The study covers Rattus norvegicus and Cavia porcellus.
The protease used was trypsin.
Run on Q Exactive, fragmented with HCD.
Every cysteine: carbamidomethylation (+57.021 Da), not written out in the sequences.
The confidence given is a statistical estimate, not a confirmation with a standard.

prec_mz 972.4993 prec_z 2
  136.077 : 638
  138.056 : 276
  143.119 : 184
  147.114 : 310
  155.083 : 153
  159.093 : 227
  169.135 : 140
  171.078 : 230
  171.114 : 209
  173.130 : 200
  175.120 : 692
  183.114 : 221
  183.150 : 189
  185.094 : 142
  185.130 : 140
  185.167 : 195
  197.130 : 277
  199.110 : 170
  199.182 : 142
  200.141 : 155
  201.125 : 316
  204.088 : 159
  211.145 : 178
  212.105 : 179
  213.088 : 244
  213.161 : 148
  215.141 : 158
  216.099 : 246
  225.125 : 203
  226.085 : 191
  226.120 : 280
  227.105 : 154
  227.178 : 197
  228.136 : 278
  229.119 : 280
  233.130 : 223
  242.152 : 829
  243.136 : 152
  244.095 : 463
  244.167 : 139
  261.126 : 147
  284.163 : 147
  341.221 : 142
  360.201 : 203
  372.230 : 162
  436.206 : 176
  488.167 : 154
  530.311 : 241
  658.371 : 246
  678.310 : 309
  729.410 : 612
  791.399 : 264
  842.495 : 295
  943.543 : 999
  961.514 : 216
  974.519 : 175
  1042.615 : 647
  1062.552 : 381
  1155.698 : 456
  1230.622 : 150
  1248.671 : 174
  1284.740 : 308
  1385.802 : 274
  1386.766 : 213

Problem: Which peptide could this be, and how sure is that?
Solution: NEEDATELVTLAQAVNAR
Estimated probability: 0.99

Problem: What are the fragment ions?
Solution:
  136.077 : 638 unknown
  138.056 : 276 unknown
  143.119 : 184 unknown
  147.114 : 310 unknown
  155.083 : 153 unknown
  159.093 : 227 unknown
  169.135 : 140 unknown
  171.078 : 230 unknown
  171.114 : 209 unknown
  173.130 : 200 unknown
  175.120 : 692 y1
  183.114 : 221 unknown
  183.150 : 189 unknown
  185.094 : 142 unknown
  185.130 : 140 unknown
  185.167 : 195 unknown
  197.130 : 277 unknown
  199.110 : 170 unknown
  199.182 : 142 unknown
  200.141 : 155 unknown
  201.125 : 316 unknown
  204.088 : 159 unknown
  211.145 : 178 unknown
  212.105 : 179 unknown
  213.088 : 244 unknown
  213.161 : 148 unknown
  215.141 : 158 unknown
  216.099 : 246 a2
  225.125 : 203 unknown
  226.085 : 191 b2-H2O
  226.120 : 280 unknown
  227.105 : 154 unknown
  227.178 : 197 unknown
  228.136 : 278 unknown
  229.119 : 280 unknown
  233.130 : 223 unknown
  242.152 : 829 unknown
  243.136 : 152 unknown
  244.095 : 463 b2
  244.167 : 139 unknown
  261.126 : 147 unknown
  284.163 : 147 unknown
  341.221 : 142 unknown
  360.201 : 203 y3
  372.230 : 162 unknown
  436.206 : 176 unknown
  488.167 : 154 b4
  530.311 : 241 y5
  658.371 : 246 y6
  678.310 : 309 unknown
  729.410 : 612 y7
  791.399 : 264 unknown
  842.495 : 295 y8
  943.543 : 999 y9
  961.514 : 216 unknown
  974.519 : 175 unknown
  1042.615 : 647 y10
  1062.552 : 381 unknown
  1155.698 : 456 y11
  1230.622 : 150 unknown
  1248.671 : 174 unknown
  1284.740 : 308 y12
  1385.802 : 274 y13
  1386.766 : 213 unknown

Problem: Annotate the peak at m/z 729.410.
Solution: The signal at m/z 729.410 corresponds to y7, namely the last 7 residues (AQAVNAR), charge 1+.